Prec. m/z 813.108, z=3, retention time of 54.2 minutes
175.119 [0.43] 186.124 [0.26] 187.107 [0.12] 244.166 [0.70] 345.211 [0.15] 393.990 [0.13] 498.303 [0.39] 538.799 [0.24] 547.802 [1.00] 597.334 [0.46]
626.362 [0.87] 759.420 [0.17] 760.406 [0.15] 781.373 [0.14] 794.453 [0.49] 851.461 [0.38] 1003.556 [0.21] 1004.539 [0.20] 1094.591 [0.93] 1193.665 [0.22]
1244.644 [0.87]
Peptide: IRVEQPAGKDVPGSPFSVEVTPK
Match probability: 0.90
Modified residues: none
Monoisotopic mass: 2436.3013 Da
Explained intensity: 88%
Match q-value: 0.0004
Measured neutral mass: 2436.302 Da
Order taken from the database: I1-E4, P6-A7, K9-D10, P12-S14, P15-F16, S17-V20, P22-K23
Labelled peaks: 186.124 -> int. GK, 187.107 -> int. SV, 244.166 -> y2, 345.211 -> y3, 498.303 -> b4, 538.799 -> b10-H2O++, 547.802 -> b10++, 597.334 -> b11++, 626.362 -> b5, 759.420 -> y7, 794.453 -> b7, 851.461 -> b8, 1003.556 -> y9, 1094.591 -> b10, 1193.665 -> b11, 1244.644 -> y12

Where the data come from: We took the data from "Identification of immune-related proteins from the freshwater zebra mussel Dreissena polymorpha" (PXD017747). Taxonomy: Dreissena polymorpha. Digestion enzyme: trypsin. Instrument: Q Exactive HF.